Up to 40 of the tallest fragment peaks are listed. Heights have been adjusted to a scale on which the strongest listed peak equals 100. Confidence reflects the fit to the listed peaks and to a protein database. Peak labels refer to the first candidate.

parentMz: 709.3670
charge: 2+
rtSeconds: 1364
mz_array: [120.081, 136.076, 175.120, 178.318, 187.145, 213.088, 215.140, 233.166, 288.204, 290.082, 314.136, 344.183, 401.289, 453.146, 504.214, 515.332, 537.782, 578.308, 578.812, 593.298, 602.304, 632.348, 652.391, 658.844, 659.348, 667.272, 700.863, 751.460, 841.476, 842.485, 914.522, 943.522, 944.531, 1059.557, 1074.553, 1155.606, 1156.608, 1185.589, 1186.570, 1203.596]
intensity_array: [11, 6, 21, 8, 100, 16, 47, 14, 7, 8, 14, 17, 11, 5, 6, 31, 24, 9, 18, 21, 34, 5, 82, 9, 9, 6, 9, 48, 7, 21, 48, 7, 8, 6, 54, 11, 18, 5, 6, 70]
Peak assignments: 175.120 (y1), 288.204 (y2), 401.289 (y3), 515.332 (y4), 652.391 (y5), 751.460 (y6), 914.522 (y7), 1074.553 (y8), 537.782 (y8²⁺), 1203.596 (y9), 602.304 (y9²⁺), 658.844 (y10²⁺), 215.140 (b2), 344.183 (b3), 504.214 (b4), 667.272 (b5), 1185.589 (y9-H2O), 1186.570 (y9-NH3), 593.298 (y9-H2O²⁺), 187.145 (a2), 290.082 (int(EC(+57.02))), 453.146 (int(EC(+57.02)Y)), 136.076 (imm. Y), 659.348 (y10²⁺ isotope)
Possible peptides: {"TLEC(+57.02)YVHNLLR": "50%", "TIEC(+57.02)YVHNLLR": "50%"}
Measured neutral mass: 1416.719 Da

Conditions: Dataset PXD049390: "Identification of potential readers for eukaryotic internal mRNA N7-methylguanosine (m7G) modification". Species sampled: Homo sapiens. The sample: strain: HepG2; material: cell lysate; extract: biotinylated RNA probe streptavidin pull-down; fraction: gel band 04. Enzymatic digestion was performed using trypsin. Which instrument? Orbitrap Fusion Lumos.